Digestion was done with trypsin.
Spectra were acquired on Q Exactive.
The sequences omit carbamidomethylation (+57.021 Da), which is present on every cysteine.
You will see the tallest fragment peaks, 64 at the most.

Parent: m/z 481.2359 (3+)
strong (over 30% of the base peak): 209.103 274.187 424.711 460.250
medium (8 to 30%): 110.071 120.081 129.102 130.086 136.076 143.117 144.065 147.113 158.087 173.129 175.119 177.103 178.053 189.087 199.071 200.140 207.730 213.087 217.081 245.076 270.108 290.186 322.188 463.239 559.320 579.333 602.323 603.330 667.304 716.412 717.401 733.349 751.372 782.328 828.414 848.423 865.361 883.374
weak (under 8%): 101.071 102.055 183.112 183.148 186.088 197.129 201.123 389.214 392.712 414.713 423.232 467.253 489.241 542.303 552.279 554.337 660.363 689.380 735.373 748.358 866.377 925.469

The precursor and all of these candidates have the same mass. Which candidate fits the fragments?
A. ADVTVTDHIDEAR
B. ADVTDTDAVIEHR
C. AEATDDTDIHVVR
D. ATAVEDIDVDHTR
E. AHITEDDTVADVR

AHITEDDTVADVR, listed as E.

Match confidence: almost certain, 99%
Peak identities: 175.119 [y1], 274.187 [y2], 389.214 [y3], 460.250 [y4], 559.320 [y5], 660.363 [y6], 209.103 [b2], 322.188 [b3], 423.232 [b4], 552.279 [b5], 667.304 [b6], 782.328 [b7], 883.374 [b8], 542.303 [y5-NH3], 865.361 [b8-H2O], 102.055 [imm(E)], 110.071 [imm(H)]